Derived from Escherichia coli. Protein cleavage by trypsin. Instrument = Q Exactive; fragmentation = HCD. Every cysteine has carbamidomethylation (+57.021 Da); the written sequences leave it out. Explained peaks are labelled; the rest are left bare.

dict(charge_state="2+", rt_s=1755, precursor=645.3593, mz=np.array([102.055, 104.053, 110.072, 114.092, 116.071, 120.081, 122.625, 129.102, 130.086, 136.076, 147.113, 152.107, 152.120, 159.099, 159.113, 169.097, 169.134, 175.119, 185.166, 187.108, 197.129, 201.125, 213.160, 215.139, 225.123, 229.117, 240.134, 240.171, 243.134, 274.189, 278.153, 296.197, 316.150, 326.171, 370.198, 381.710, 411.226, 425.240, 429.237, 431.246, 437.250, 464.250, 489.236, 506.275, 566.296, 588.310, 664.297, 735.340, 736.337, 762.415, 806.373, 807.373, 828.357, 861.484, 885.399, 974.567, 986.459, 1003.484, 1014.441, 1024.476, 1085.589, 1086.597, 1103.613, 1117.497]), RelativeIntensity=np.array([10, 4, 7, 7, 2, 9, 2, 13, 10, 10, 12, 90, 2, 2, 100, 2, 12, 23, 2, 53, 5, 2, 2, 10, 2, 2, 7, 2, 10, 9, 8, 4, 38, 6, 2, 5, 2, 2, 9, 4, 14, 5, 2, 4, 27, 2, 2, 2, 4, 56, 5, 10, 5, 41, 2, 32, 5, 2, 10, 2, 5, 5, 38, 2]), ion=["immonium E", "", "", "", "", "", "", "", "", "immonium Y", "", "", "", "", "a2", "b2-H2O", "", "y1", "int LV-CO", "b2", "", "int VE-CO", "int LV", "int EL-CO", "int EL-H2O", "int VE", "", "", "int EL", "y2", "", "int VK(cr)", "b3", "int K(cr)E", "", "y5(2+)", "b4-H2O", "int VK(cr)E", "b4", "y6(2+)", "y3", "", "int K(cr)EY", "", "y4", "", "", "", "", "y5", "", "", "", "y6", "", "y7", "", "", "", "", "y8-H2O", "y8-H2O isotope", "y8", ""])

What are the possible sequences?
SVELVK(cr)EYVR, 0.99

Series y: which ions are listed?
y1, y2, y3, y4, y5, y6, y7 and y8.

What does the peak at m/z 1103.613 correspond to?
It is y8 at m/z 1103.613: the last 8 residues (ELVKEYVR), charge 1+.

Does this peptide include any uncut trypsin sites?
No missed cleavages.

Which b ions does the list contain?
b2, b3 and b4.